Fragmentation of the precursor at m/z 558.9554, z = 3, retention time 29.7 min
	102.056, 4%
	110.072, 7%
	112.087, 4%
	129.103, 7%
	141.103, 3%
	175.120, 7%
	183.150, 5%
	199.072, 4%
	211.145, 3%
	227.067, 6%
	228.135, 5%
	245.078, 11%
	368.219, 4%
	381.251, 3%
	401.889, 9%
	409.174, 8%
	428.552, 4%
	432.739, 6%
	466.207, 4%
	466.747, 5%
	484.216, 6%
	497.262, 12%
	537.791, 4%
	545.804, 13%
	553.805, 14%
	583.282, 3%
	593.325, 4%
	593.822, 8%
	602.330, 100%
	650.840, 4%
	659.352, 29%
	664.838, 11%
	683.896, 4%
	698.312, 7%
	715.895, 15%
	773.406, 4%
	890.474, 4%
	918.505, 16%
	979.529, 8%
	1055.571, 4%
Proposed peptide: EDLNPLEEAVAYRR
Est. probability: 99%
Next best: none
Elemental formula: C72H115N21O25
Intensity explained: 65%
Measured neutral mass: 1673.844 Da
Order not shown by the fragments: A9-R13
Labelled peaks:
m/z 102.056: a1
m/z 112.087: imm R-NH3
m/z 175.120: y1
m/z 183.150: internal PL-CO
m/z 211.145: internal PL
m/z 227.067: b2-H2O
m/z 228.135: internal LN
m/z 245.078: b2
m/z 368.219: y6^2+
m/z 432.739: y7^2+
m/z 497.262: y8^2+
m/z 553.805: y9^2+
m/z 593.325: y10-H2O^2+
m/z 593.822: y10-NH3^2+
m/z 602.330: y10^2+
m/z 650.840: y11-NH3^2+
m/z 659.352: y11^2+
m/z 715.895: y12^2+
m/z 773.406: y13^2+

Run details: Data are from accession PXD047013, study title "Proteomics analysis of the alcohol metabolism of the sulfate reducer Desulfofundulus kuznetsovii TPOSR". Sample: Desulfofundulus sp. TPOSR. The sample: strain: TPOSR (DSM 110707); genome: GCF_011393055.1; material: cells; treatment: lactate (20 mM) as electron donor; time: mid-exponential phase. The digestion used trypsin. These are HCD spectra acquired on Orbitrap Exploris 480.